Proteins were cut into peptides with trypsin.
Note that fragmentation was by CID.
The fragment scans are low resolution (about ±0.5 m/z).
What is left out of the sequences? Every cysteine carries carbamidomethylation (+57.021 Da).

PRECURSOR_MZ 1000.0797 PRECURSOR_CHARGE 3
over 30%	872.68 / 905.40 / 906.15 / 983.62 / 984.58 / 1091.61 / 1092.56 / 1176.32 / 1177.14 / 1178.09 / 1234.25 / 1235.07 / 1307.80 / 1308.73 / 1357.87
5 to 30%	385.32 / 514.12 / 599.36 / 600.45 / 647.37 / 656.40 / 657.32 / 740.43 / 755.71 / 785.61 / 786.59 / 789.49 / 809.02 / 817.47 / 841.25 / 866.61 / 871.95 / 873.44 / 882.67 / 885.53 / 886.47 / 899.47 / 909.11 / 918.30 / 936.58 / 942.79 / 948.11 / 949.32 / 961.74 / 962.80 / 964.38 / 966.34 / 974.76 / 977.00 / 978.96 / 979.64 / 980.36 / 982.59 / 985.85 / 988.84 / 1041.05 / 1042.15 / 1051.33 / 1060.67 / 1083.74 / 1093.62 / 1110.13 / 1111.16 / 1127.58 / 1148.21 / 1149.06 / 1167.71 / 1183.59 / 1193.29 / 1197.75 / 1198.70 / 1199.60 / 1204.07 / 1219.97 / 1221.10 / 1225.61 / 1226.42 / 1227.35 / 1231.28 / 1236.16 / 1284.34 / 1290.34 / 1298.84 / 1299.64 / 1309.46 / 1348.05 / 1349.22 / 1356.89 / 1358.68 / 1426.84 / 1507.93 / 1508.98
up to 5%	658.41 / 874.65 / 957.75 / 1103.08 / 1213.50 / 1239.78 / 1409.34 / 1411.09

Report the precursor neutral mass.
2997.217 Da, where the mass equals 3 times (m/z − 1.00728).

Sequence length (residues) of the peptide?
It has 27 residues.

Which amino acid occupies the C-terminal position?
Lysine (K)

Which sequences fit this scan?
DGIVFDGLTDAYDHCHMGNCAENTASK (99%)

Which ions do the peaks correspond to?
b4	385.32
b6	647.37
y13++	740.43
y14++	809.02
b8	817.47
y15++	866.61
y24+++	905.40
b16++	909.11
y16++	948.11
y17++	983.62
y18++	1041.05
y19++	1091.61
y20++	1148.21
y21++	1176.32
y22++	1234.25
y23++	1307.80
y24++	1356.89
b26++	1426.84

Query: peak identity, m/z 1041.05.
The peak at m/z 1041.05 belongs to y18++, i.e. the last 18 residues (DAYDHCHMGNCAENTASK), charge 2+.

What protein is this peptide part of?
acetyl-CoA C-acetyltransferase (CGI_10008443, K1QD23), residues 173 to 199; the same sequence is also encoded elsewhere (other genes: 4).

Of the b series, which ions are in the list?
b4, b6, b8, b16 and b26.

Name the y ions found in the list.
y13, y14, y15, y16, y17, y18, y19, y20, y21, y22, y23 and y24.